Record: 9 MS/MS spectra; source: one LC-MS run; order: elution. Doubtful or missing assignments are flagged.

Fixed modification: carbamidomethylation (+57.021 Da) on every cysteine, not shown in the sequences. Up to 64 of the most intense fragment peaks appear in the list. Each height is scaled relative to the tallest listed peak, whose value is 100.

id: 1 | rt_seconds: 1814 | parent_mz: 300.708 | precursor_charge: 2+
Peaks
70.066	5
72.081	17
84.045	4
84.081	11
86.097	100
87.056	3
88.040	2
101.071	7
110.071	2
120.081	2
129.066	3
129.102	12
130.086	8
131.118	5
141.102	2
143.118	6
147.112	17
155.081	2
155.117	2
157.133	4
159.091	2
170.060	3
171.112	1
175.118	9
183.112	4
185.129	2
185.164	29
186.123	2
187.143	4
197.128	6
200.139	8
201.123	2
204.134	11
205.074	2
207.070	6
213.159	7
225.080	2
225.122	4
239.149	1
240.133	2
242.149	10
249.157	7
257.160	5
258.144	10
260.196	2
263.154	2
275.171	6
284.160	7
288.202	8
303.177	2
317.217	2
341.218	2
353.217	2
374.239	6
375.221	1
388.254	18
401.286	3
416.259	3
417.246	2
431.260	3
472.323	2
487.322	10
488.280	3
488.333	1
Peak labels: no ion series assigned
Peptide: unassigned

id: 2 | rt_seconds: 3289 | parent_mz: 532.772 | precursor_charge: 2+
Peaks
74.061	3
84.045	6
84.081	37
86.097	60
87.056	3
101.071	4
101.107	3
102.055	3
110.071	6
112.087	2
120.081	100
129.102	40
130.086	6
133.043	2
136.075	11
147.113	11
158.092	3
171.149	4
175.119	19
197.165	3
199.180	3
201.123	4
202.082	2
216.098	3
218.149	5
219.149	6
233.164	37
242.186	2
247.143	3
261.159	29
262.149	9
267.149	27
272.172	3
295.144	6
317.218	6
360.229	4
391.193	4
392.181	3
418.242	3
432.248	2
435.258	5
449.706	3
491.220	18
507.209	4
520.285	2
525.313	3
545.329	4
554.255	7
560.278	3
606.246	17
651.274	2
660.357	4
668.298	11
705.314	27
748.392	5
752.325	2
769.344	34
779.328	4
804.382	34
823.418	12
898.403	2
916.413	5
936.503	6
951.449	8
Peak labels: no ion series assigned
Peptide: unidentified
Part of the spectrum fits: KLYDIDVAK (2+, m/z 532.80): y(1) 147.113, y(2) 218.149, b(2) 242.186, y(3) 317.218, y(4) 432.248, y(5) 545.329, y(6) 660.357, b(6) 748.392, y(7) 823.418, y(8) 936.503

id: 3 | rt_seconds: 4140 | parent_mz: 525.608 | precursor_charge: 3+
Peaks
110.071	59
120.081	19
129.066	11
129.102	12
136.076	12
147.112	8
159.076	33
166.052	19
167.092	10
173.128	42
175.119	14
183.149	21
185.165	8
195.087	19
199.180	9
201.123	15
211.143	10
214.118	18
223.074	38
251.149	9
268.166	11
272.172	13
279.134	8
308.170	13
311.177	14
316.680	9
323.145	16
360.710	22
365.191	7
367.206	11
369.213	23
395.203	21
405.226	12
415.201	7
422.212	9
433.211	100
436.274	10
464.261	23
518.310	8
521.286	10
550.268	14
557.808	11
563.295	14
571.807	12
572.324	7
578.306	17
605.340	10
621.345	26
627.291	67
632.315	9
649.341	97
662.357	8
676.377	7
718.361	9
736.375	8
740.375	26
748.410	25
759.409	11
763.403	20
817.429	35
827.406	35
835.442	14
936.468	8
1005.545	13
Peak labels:
- y(1) +R, 175.119
- y(9)(2+), 563.295
- y(13)(2+), 759.409
- b(2) +GH, 195.087
- b(3) +L, 308.170
- b(6) +AAA, 521.286
- b(9)(2+) +ANH, 422.212
- a(2), 167.092
- imm. H, 110.071
Peptide: GHLAAAANHRWSQR
Conf.: long shot
Runners-up: VKM(ox)VFVDPSFPHR - long shot
More than one peptide fits the precursor and some of the fragments.

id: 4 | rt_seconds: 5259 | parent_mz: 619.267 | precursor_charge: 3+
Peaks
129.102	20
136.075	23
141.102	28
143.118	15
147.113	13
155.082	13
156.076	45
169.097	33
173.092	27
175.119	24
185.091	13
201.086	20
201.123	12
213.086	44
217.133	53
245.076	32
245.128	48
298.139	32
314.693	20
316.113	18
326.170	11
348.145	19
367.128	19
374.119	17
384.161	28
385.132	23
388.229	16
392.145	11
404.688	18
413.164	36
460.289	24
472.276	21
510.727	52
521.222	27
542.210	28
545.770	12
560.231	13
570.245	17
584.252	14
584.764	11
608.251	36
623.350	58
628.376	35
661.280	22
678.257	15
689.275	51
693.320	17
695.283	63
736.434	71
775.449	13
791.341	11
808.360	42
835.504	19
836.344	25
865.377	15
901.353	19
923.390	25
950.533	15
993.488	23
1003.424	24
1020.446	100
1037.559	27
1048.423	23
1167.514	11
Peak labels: no ion series assigned
Peptide: no peptide assigned

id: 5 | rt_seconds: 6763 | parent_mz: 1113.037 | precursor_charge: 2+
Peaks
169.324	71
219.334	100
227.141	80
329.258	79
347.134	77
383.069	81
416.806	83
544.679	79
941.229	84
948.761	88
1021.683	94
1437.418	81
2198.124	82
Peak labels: no ion series assigned
Peptide: unassigned

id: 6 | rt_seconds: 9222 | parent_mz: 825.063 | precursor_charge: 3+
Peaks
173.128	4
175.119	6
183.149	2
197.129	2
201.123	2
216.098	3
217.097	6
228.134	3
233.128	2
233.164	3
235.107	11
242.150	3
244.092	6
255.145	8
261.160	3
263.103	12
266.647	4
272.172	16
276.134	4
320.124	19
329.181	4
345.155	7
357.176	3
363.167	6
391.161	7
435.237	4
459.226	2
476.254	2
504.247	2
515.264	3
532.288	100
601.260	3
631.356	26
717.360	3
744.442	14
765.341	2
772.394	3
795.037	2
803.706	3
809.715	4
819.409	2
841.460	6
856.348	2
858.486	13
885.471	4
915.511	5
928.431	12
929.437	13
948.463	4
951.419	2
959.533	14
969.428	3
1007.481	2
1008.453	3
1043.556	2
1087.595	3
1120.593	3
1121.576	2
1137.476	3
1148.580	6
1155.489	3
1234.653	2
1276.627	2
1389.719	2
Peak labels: no ion series assigned
Peptide: no peptide assigned

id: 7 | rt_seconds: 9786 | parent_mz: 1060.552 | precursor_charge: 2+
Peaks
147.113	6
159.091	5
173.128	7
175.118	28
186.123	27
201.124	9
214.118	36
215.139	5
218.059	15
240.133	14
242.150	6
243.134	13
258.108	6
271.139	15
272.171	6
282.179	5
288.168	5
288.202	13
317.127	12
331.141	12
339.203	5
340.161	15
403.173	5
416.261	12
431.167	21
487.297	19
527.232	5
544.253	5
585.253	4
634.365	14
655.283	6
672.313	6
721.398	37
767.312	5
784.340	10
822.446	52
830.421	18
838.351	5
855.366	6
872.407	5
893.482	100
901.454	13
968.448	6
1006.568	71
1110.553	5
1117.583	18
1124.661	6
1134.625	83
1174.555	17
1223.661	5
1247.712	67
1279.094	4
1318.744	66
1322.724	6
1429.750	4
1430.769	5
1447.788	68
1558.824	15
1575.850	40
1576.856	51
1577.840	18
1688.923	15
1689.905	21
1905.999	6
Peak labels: no ion series assigned
Peptide: unassigned

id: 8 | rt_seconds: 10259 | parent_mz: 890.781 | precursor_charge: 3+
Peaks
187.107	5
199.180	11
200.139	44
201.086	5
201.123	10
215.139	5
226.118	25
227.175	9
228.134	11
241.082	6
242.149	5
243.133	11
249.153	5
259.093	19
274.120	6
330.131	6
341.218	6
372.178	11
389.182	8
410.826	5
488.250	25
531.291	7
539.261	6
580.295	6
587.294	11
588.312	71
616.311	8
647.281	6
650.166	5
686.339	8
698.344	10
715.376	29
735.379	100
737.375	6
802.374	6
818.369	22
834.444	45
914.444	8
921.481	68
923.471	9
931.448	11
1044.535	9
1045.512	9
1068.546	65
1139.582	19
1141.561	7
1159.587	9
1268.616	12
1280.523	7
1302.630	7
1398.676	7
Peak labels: no ion series assigned
Peptide: unidentified

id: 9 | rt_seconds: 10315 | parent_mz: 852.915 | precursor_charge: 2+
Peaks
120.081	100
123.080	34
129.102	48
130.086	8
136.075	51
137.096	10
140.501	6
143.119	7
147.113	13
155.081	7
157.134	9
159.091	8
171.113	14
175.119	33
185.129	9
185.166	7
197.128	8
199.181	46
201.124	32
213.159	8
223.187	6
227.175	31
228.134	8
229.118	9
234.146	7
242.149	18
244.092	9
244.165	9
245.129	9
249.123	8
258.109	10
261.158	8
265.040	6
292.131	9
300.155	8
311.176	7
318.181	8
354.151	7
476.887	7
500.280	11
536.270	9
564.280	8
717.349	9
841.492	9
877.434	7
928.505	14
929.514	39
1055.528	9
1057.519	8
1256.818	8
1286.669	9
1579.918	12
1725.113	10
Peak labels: no ion series assigned
Peptide: not identified

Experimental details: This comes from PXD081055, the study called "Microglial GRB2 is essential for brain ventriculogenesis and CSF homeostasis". The origin of the sample is Mus musculus. The sample: material: whole brain; genotype: wild type (Grb2 fl/fl control). The proteins had been digested by trypsin. Mass spectrometer: Q Exactive Plus. Fragmentation method: HCD.